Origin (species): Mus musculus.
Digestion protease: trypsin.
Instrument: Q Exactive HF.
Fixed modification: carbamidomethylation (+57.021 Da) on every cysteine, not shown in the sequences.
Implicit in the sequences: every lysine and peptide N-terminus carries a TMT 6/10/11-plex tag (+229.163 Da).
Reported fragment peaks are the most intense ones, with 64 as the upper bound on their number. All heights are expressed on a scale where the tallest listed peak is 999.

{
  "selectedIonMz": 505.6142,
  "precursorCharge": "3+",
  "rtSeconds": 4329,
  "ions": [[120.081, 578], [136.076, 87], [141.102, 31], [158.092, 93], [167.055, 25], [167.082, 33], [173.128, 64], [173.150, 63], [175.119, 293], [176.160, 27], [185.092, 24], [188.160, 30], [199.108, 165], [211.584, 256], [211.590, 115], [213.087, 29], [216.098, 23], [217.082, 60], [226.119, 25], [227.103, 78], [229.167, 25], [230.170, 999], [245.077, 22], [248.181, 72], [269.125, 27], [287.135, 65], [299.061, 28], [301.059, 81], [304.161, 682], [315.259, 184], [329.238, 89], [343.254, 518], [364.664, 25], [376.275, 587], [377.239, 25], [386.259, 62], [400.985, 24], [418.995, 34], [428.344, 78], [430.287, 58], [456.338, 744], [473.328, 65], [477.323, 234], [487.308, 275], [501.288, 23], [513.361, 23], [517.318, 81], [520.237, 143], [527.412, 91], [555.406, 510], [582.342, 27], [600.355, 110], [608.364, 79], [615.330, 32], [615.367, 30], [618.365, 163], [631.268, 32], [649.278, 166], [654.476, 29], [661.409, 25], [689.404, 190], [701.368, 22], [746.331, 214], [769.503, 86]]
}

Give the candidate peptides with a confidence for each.
LLVVDPETDER
How sure: 0.99

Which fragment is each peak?
y(1)-17 = 158.092, y(1) = 175.119, internal DP-28 = 185.092, internal PE-28 = 199.108, internal DP = 213.087, internal TD = 217.082, internal PE = 227.103, intact tag = 230.170, internal DE = 245.077, y(2)-17 = 287.135, y(2) = 304.161, a(1) = 315.259, b(1) = 343.254, y(6)-18^2 = 364.664, a(2) = 428.344, b(2) = 456.338, y(4) = 520.237, a(3) = 527.412, b(3) = 555.406, y(5)-18 = 631.268, y(5) = 649.278, b(4) = 654.476, y(6) = 746.331, b(5) = 769.503

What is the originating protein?
Na(+)/H(+) exchange regulatory cofactor NHE-RF1 (Nherf1, P70441), residues 88 to 98 (shared; other genes: 1).

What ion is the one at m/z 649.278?
That peak, m/z 649.278, is y(5): the last 5 residues (ETDER), charge 1+.

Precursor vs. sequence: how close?
Error +1.1 ppm vs. calculated m/z 505.6136.

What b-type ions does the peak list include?
b1, b2, b3, b4 and b5.